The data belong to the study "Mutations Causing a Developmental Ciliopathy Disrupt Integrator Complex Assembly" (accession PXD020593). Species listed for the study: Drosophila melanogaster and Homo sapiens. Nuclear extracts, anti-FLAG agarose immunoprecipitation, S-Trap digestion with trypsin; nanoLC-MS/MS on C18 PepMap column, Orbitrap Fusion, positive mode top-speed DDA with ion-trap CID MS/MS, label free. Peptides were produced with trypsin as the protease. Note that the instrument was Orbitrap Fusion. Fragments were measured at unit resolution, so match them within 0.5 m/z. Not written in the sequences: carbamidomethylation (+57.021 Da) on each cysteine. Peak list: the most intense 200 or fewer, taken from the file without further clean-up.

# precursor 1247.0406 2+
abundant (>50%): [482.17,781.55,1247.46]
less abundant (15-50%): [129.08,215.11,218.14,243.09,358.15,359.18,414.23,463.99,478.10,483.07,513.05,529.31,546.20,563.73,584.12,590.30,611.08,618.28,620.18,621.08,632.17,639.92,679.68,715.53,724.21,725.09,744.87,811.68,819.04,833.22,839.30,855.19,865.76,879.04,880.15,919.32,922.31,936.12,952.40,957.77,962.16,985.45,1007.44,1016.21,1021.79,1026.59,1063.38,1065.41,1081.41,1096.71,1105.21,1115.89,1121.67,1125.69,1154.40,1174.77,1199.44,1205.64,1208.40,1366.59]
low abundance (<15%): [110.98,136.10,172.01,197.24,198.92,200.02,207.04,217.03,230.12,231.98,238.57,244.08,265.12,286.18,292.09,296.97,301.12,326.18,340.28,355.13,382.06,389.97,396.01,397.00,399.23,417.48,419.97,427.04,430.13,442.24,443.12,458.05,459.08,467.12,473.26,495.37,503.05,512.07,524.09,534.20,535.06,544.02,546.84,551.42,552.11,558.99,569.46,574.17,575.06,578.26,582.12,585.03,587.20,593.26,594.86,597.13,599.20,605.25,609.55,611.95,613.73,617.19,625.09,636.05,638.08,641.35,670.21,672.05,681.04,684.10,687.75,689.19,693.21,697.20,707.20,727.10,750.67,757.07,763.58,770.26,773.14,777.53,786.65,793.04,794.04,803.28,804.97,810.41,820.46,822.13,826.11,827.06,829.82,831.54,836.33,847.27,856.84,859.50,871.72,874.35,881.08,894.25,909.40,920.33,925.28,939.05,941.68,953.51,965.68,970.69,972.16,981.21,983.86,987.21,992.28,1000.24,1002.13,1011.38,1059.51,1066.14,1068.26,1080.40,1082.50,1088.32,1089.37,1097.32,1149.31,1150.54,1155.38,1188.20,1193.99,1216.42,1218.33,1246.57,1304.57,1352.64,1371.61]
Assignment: LEDTSCSSSCSAQQLDLETYAK
P(correct): 99%
Formula: C100H161N27O43S2; Monoisotopic mass: 2492.0683 Da; Cleavages seen: 13 of 21; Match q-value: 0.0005; Measured neutral mass: 2492.067 Da; Residues whose order the peaks leave open: L1-E2, T4-S5, C6-S8, S9-C10, S11-A12, T19-Y20, A21-K22
Peaks accounted for: y1-H2O (129.08), immonium Y (136.10), a2 (215.11), y2 (218.14), b2 (243.09), b3 (358.15), y4 (482.17), b5 (546.20), y5 (611.08), y5 isotope (611.95), y6 (724.21), y7 (839.30), b8 (880.15), b8 isotope (881.08), y8 (952.40), y8 isotope (953.51), y9 (1080.40), y10 (1208.40), y12 (1366.59)